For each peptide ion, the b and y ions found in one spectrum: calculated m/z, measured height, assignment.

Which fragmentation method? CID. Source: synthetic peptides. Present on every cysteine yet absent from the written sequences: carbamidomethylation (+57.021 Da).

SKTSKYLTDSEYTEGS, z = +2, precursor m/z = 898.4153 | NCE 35
'292.114','1' [y3]; '317.182','3' [b3]; '393.162','7' [y4]; '404.214','2' [b4]; '455.256','1' [b8++]; '512.769','1' [b9++]
'532.309','15' [b5]; '556.225','12' [y5]; '556.285','12' [b10++]; '620.806','2' [b11++]; '685.268','3' [y6]; '695.372','15' [b6]
'702.338','8' [b12++]; '740.328','1' [y13++]; '752.862','19' [b13++]; '772.300','17' [y7]; '790.852','19' [y14++]; '808.456','100' [b7]
'817.383','77' [b14++]; '845.894','51' [b15++]; '854.899','6' [y15++]; '887.326','2' [y8]; '909.504','19' [b8]; '988.374','19' [y9]
'1024.531','61' [b9]; '1101.458','10' [y10]; '1111.563','12' [b10]; '1240.606','30' [b11]; '1264.522','11' [y11]; '1392.617','3' [y12]
'1403.669','40' [b12]; '1479.649','6' [y13]; '1504.717','13' [b13]; '1580.696','11' [y14]; '1633.759','1' [b14]; '1690.781','1' [b15]

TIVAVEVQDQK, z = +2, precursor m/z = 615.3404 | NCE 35
'215.139','24' [b2]; '275.171','10' [y2]; '309.166','1' [y5++]; '314.207','23' [b3]; '385.245','28' [b4]; '390.198','54' [y3]
'423.222','3' [y7++]; '458.740','1' [y8++]; '484.313','34' [b5]; '508.275','59' [y9++]; '518.257','42' [y4]; '564.817','1' [y10++]
'613.356','1' [b6]; '617.325','1' [y5]; '712.424','34' [b7]; '746.368','100' [y6]; '840.483','39' [b8]; '845.436','55' [y7]
'916.473','61' [y8]; '955.509','12' [b9]; '1015.542','87' [y9]; '1083.568','12' [b10]; '1128.626','1' [y10]

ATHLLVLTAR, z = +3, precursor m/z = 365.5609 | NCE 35
'123.582','1' [y2++]; '173.092','1' [b2]; '174.106','9' [y3++]; '175.119','2' [y1]; '212.121','1' [b4++]; '230.648','59' [y4++]
'246.156','25' [y2]; '268.663','16' [b5++]; '280.182','16' [y5++]; '310.151','2' [b3]; '318.197','78' [b6++]; '347.204','100' [y3]
'374.739','33' [b7++]; '423.235','5' [b4]; '425.263','17' [b8++]; '460.288','82' [y4]; '512.319','1' [y9++]; '536.319','26' [b5]
'559.356','9' [y5]; '635.388','44' [b6]; '672.440','1' [y6]; '748.472','4' [b7]

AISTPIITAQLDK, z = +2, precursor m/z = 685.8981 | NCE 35
'262.140','1' [y2]; '272.160','2' [b3]; '338.187','1' [y6++]; '373.208','6' [b4]; '375.224','3' [y3]; '470.261','1' [b5]
'499.798','30' [y9++]; '503.282','5' [y4]; '550.322','12' [y10++]; '574.320','8' [y5]; '583.345','2' [b6]; '593.838','12' [y11++]
'650.380','2' [y12++]; '675.367','15' [y6]; '696.429','1' [b7]; '788.451','11' [y7]; '797.477','2' [b8]; '868.514','1' [b9]
'901.535','4' [y8]; '996.572','3' [b10]; '998.588','100' [y9]; '1099.636','9' [y10]; '1109.656','2' [b11]; '1186.668','34' [y11]
'1224.683','3' [b12]; '1299.752','1' [y12]